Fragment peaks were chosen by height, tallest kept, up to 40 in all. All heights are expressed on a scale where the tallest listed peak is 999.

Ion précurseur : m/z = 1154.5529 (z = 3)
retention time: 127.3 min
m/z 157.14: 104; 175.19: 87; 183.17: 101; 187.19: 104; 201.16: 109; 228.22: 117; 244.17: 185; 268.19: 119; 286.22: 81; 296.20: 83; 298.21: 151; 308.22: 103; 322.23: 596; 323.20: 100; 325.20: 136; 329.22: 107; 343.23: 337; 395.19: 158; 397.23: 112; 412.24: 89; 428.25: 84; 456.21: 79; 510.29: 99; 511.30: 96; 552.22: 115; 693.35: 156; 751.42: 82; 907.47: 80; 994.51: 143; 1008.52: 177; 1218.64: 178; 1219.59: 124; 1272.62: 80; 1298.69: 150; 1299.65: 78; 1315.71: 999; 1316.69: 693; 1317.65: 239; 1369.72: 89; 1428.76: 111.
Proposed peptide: VGADISVVGYDDTEDSSC(cam)YIPPLTTIKQDFR 90%
Modifications: carbamidomethylation on C18
Theoretical neutral mass: 3460.6344 Da
Precursor error: +0.7 ppm
Bonds covered: 11 of 30
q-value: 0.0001
From protein: Lactose operon repressor (lacI, P03023)
Protein positions: 264-294
Protein's organism: Escherichia coli
Neutral mass: 3460.637 Da
Peak assignments:
m/z 157.14: 104 "b2 or y1-H2O"; 175.19: 87 "y1"; 183.17: 101 "?"; 187.19: 104 "?"; 201.16: 109 "?"; 228.22: 117 "b3"; 244.17: 185 "?"; 268.19: 119 "?"; 286.22: 81 "?"; 296.20: 83 "?"; 298.21: 151 "?"; 308.22: 103 "?"; 322.23: 596 "y2"; 323.20: 100 "?"; 325.20: 136 "b4-H2O"; 329.22: 107 "?"; 343.23: 337 "b4"; 395.19: 158 "?"; 397.23: 112 "?"; 412.24: 89 "?"; 428.25: 84 "a5"; 456.21: 79 "b5"; 510.29: 99 "?"; 511.30: 96 "?"; 552.22: 115 "?"; 693.35: 156 "y5"; 751.42: 82 "?"; 907.47: 80 "y7"; 994.51: 143 "?"; 1008.52: 177 "y8"; 1218.64: 178 "y10"; 1219.59: 124 "y10 13C"; 1272.62: 80 "?"; 1298.69: 150 "y11-NH3"; 1299.65: 78 "y11-NH3 13C"; 1315.71: 999 "y11"; 1316.69: 693 "y11 13C"; 1317.65: 239 "?"; 1369.72: 89 "?"; 1428.76: 111 "y12".

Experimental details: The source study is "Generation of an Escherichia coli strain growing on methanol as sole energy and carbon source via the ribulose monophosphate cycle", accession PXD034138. Origin (species): Escherichia coli. Conditions of this sample: material: cells. Digestion was done with trypsin. Analysis was carried out on Orbitrap Fusion Lumos. The fragment scans are low resolution (about ±0.5 m/z).